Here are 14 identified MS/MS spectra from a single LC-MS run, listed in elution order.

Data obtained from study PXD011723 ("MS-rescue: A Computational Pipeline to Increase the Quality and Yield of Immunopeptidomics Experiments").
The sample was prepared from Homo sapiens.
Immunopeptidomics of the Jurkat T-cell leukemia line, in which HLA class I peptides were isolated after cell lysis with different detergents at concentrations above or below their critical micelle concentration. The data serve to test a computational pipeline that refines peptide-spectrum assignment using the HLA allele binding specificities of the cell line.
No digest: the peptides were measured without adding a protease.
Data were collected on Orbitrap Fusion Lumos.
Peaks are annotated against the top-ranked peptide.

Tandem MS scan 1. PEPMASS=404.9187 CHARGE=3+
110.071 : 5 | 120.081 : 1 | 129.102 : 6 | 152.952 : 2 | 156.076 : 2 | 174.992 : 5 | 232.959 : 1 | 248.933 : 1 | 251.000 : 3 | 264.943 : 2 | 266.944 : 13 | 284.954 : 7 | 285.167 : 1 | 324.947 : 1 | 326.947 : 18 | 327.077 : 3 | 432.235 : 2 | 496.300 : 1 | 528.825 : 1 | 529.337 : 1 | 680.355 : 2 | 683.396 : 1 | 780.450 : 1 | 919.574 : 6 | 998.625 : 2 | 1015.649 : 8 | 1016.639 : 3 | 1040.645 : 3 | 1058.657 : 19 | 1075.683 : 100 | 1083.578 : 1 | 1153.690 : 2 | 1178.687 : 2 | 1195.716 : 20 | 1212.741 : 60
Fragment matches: 1212.741 (precursor); 110.071 (H immonium); 1040.645 (b8-NH3); 156.076 (y1); 529.337 (b8^2); 528.825 (y8^2); 496.300 (y4)
Possible sequences:
- RLYKRALRH 90%
Taxon: Homo sapiens

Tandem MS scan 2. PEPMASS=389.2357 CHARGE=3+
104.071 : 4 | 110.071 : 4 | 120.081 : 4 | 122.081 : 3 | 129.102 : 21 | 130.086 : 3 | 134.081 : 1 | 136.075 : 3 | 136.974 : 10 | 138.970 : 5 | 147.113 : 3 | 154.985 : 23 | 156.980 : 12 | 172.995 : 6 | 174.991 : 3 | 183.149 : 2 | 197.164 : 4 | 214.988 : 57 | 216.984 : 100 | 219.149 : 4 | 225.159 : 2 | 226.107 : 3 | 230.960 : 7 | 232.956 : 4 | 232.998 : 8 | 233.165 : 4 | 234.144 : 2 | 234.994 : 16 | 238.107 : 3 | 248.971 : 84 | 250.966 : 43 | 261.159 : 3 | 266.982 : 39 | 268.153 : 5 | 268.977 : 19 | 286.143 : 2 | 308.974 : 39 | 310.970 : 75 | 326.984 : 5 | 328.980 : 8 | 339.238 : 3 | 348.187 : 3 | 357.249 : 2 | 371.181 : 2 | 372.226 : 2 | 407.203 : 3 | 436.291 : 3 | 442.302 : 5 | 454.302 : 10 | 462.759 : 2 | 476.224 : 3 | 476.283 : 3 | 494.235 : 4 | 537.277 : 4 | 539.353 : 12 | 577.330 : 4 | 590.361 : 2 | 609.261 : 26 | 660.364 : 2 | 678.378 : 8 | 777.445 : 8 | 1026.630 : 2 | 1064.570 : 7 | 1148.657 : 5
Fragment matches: 129.102 (y1-H2O); 678.378 (y6); 777.445 (y7); 577.330 (y5); 120.081 (F immonium); 348.187 (y3); 147.113 (y1); 130.086 (y1-NH3); 476.283 (y4); 225.159 (b2-NH3); 372.226 (b3-NH3); 462.759 (y8^2); 660.364 (y6-H2O); 234.144 (y2)
Possible sequences:
- KIFVTTKNSK 90%
Taxon: Homo sapiens

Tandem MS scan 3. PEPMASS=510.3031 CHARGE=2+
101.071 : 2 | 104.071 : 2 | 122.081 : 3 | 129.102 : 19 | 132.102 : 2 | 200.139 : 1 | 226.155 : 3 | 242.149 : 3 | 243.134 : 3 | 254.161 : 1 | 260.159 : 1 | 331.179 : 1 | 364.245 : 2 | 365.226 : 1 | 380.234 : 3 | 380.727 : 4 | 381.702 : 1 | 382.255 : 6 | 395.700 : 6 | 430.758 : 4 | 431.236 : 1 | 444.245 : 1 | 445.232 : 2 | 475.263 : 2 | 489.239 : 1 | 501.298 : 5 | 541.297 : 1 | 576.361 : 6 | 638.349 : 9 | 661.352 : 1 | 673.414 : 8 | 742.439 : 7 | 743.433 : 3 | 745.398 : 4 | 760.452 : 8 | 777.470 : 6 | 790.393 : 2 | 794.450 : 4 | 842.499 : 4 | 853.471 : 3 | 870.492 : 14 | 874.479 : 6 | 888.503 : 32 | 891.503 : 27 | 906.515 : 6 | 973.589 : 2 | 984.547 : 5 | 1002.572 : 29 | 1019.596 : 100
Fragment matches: 1019.596 (precursor); 888.503 (b8); 891.503 (y8); 870.492 (b8-H2O); 638.349 (y6); 673.414 (b6); 760.452 (b7); 742.439 (b7-H2O); 382.255 (b3); 576.361 (b5); 874.479 (y8-NH3); 501.298 (precursor-H2O^2); 794.450 (y7); 380.727 (b7^2); 242.149 (y2-H2O); 226.155 (b2); 243.134 (y2-NH3); 101.071 (Q immonium); 364.245 (b3-H2O); 132.102 (y1); 260.159 (y2); 254.161 (internal PR); 541.297 (y5); 444.245 (y4); 365.226 (b3-NH3)
Possible sequences:
- KPRPPPSQL 99%
Taxon: Homo sapiens

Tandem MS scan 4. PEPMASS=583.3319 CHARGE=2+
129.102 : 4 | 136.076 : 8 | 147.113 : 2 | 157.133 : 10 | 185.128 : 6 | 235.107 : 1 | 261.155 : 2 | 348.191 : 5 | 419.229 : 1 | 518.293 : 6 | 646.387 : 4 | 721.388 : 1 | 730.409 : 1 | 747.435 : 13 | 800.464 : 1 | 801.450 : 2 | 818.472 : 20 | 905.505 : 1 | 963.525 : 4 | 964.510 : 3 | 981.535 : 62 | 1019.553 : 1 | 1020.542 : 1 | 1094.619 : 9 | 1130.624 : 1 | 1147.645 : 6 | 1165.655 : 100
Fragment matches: 1165.655 (precursor); 981.535 (y9); 818.472 (y8); 747.435 (y7); 157.133 (a2); 1094.619 (y10); 136.076 (Y immonium); 185.128 (b2); 518.293 (y5); 348.191 (b3); 646.387 (y6); 963.525 (y9-H2O); 129.102 (y1-H2O); 964.510 (y9-NH3); 147.113 (y1); 261.155 (y2); 801.450 (y8-NH3); 730.409 (y7-NH3); 419.229 (b4); 1019.553 (b10); 905.505 (b9); 800.464 (y8-H2O); 235.107 (internal YA)
Possible sequences:
- ALYATKGSLNK 99%
Taxon: Homo sapiens

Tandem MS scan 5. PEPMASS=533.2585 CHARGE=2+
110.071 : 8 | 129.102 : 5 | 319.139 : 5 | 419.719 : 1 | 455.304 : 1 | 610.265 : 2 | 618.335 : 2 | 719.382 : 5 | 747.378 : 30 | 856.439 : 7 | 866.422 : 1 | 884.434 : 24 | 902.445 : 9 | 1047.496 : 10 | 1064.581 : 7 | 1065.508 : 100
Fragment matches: 1065.508 (precursor); 747.378 (b7); 884.434 (b8); 110.071 (H immonium); 856.439 (a8); 319.139 (y2); 719.382 (a7); 618.335 (b6); 866.422 (b8-H2O)
Possible sequences:
- RIYAGGEHY 90%
Taxon: Homo sapiens

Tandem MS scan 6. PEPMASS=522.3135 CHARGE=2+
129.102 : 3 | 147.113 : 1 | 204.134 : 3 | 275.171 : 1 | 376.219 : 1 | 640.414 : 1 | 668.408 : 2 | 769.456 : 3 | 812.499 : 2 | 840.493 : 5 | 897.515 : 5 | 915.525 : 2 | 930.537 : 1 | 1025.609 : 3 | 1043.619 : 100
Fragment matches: 1043.619 (precursor); 897.515 (b9); 840.493 (b8); 769.456 (b7); 204.134 (y2); 129.102 (y1-H2O); 812.499 (a8); 668.408 (b6); 275.171 (y3); 147.113 (y1); 930.537 (y9); 640.414 (a6); 376.219 (y4)
Possible sequences:
- ILRDGITAGK 99%

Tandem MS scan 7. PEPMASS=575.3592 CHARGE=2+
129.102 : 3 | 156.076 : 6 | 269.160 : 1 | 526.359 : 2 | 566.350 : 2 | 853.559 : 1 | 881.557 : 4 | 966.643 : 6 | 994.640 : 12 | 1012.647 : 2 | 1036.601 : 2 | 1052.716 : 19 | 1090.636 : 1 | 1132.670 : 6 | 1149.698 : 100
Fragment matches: 994.640 (b8); 156.076 (y1); 966.643 (a8); 881.557 (b7); 566.350 (precursor-H2O^2); 269.160 (y2); 853.559 (a7)
Possible sequences:
- RLLEKQLLH 90%
Taxon: Homo sapiens

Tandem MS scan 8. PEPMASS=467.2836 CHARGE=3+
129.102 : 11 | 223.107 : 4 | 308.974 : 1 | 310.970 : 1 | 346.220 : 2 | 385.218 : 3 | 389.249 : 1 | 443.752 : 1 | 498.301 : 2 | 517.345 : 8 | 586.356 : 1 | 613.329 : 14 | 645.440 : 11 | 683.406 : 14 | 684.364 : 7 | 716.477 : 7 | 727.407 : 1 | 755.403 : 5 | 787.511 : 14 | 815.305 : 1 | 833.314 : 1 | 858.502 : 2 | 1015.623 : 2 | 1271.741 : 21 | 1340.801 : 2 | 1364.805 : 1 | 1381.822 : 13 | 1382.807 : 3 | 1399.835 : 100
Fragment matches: 1399.835 (precursor); 613.329 (b5); 787.511 (y7); 129.102 (y1-H2O); 645.440 (y5); 517.345 (y4); 684.364 (b6); 716.477 (y6); 755.403 (b7); 385.218 (b3); 1015.623 (y9); 498.301 (b4); 727.407 (a7)
Possible sequences:
- RLDLDAAKTRLK 99%
Taxon: Homo sapiens

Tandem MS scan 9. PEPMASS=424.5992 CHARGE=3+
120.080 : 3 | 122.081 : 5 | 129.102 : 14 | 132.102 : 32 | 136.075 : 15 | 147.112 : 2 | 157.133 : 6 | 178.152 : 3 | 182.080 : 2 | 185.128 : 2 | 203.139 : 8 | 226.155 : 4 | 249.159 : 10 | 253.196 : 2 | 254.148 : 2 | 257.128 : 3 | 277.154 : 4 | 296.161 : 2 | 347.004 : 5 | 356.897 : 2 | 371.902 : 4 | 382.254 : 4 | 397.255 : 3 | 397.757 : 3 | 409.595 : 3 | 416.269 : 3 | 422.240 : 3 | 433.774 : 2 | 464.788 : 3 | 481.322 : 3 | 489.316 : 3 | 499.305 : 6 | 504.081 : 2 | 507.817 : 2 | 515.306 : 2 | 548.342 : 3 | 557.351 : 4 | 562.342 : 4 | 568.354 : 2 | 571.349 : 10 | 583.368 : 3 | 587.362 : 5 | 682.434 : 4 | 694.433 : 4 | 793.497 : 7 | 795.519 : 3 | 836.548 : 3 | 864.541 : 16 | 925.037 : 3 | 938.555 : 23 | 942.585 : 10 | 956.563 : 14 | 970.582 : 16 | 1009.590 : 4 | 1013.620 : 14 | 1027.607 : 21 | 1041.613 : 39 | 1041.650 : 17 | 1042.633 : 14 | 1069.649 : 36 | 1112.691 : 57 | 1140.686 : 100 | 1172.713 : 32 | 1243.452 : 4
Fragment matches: 1140.686 (b10); 1112.691 (a10); 1069.649 (b9); 1172.713 (y10); 132.102 (y1); 938.555 (b8-H2O); 1041.650 (a9); 136.075 (Y immonium); 956.563 (b8); 249.159 (internal YL-CO); 203.139 (y2); 793.497 (b7); 694.433 (internal PRKSPK); 277.154 (internal YL); 382.254 (internal PRK); 226.155 (internal PK); 481.322 (b4); 397.255 (b7^2); 568.354 (b5); 185.128 (y2-H2O)
Possible sequences:
- VPRKSPKYLAL 99%
Taxon: Homo sapiens

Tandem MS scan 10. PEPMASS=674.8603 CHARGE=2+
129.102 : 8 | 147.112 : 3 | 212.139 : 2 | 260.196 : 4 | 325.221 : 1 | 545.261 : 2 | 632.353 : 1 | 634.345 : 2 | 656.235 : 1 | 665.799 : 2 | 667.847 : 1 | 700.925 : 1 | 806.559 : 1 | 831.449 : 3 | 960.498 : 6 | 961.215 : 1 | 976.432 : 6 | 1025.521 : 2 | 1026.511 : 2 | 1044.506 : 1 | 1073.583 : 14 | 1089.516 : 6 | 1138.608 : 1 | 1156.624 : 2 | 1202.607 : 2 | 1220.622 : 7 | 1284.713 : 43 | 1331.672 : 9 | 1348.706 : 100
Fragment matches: 1348.706 (precursor); 1073.583 (y9); 129.102 (y1-H2O); 1220.622 (y10); 1089.516 (b9); 960.498 (y8); 976.432 (b8); 260.196 (y2); 831.449 (y7); 147.112 (y1); 212.139 (b2-CH4SO); 1156.624 (y10-CH4SO); 1025.521 (b9-CH4SO); 545.261 (b9^2); 1202.607 (b10); 1138.608 (b10-CH4SO); 325.221 (b3-CH4SO)
Possible sequences:
- KM(+15.99)LEENTNILK 99%
Taxon: Homo sapiens

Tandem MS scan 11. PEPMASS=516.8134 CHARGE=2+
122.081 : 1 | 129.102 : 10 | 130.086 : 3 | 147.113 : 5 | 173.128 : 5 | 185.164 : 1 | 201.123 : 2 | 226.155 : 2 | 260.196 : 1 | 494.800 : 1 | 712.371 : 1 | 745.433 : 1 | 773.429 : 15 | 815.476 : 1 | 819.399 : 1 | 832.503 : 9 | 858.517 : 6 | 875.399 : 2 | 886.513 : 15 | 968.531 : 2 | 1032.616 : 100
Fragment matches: 1032.616 (precursor); 886.513 (b8); 773.429 (b7); 129.102 (y1-H2O); 832.503 (y7); 858.517 (a8); 147.113 (y1); 173.128 (a2); 130.086 (y1-NH3); 201.123 (b2); 260.196 (y2); 815.476 (y7-NH3); 745.433 (a7)
Possible sequences:
- TVFRTPAIK 90%
Taxon: Homo sapiens

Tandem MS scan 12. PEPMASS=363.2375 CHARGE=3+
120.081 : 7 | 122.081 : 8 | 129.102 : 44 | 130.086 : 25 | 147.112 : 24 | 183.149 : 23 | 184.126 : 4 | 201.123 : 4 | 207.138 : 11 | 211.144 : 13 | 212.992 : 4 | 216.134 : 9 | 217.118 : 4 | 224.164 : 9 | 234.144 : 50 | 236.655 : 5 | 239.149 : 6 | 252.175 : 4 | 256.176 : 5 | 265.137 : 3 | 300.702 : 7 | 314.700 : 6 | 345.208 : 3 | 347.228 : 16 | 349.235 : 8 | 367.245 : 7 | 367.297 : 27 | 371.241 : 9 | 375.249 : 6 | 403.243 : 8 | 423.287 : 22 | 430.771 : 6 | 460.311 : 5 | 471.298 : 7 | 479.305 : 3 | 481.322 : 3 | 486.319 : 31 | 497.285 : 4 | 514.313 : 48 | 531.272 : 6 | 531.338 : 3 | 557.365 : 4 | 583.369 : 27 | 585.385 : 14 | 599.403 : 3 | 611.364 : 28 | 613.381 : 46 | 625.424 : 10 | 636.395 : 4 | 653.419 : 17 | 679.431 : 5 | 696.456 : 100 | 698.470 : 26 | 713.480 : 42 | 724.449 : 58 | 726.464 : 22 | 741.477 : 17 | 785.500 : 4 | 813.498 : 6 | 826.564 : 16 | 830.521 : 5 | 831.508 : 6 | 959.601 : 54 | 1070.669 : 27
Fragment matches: 724.449 (b6-NH3); 959.601 (y8); 234.144 (y2); 514.313 (b4-NH3); 129.102 (y1-H2O); 713.480 (a6); 611.364 (b5-NH3); 130.086 (y1-NH3); 147.112 (y1); 741.477 (b6); 347.228 (y3); 211.144 (b2-NH3); 371.241 (b6^2); 216.134 (y2-H2O); 403.243 (internal VRF); 367.245 (b3-NH3); 471.298 (b8^2); 120.081 (F immonium); 430.771 (y7^2); 314.700 (b5^2); 460.311 (y4); 184.126 (b3-NH3^2); 557.365 (y5); 217.118 (y2-NH3); 531.338 (b4)
Possible sequences:
- KVRFPLISK 99%
Taxon: Homo sapiens

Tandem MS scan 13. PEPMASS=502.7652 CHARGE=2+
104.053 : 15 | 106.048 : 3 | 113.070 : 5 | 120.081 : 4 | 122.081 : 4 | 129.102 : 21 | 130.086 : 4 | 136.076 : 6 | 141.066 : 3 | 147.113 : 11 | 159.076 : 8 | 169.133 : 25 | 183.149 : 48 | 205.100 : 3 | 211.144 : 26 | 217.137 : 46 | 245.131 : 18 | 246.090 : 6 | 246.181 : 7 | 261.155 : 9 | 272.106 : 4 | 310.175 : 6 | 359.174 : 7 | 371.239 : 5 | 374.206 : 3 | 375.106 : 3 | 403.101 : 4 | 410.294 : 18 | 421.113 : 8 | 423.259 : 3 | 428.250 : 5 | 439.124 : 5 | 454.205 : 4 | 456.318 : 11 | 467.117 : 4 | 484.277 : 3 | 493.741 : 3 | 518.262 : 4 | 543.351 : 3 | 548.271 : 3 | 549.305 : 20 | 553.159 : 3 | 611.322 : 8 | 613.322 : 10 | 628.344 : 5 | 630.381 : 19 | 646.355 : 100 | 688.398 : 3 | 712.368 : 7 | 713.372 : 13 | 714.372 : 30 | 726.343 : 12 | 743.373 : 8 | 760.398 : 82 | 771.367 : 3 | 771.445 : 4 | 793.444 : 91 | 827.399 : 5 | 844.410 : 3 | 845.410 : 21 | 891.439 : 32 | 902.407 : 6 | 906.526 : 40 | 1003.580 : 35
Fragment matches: 646.355 (y6); 760.398 (y7); 217.137 (a2); 891.439 (y8); 129.102 (y1-H2O); 549.305 (y5); 245.131 (b2); 104.053 (M immonium); 147.113 (y1); 743.373 (y7-NH3); 359.174 (b3); 628.344 (y6-H2O); 130.086 (y1-NH3); 120.081 (F immonium)
Possible sequences:
- IMNPPFGTK 99%
Taxon: Homo sapiens

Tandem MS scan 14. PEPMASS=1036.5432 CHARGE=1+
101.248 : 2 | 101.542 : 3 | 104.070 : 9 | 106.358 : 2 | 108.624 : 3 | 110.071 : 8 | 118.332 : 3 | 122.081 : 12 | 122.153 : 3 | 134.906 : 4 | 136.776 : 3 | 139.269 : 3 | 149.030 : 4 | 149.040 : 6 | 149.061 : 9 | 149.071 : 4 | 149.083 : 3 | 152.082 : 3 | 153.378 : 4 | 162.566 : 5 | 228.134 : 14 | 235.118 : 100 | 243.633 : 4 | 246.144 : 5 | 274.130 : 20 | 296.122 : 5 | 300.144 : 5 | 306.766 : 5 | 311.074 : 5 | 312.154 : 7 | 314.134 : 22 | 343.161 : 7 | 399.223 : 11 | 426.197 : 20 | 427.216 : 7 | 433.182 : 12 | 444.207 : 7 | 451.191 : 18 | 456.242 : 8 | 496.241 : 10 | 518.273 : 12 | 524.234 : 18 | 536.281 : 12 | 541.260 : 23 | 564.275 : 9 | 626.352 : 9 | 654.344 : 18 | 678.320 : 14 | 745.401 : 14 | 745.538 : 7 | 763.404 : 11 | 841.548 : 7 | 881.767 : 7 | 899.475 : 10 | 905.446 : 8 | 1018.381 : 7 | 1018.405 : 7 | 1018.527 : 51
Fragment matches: 235.118 (b2); 1018.527 (precursor-H2O); 541.260 (internal PTDIN); 314.134 (internal PTD); 654.344 (internal PTDINI); 451.191 (b4); 228.134 (y2-H2O); 678.320 (b6); 433.182 (b4-H2O); 536.281 (a5); 899.475 (y8); 564.275 (b5); 905.446 (b8); 456.242 (y4-NH3); 110.071 (H immonium); 343.161 (internal DIN); 444.207 (internal TDIN); 427.216 (internal PTDI); 296.122 (internal PTD-H2O); 246.144 (y2)
Possible sequences:
- HPTDININL 99%
Taxon: Homo sapiens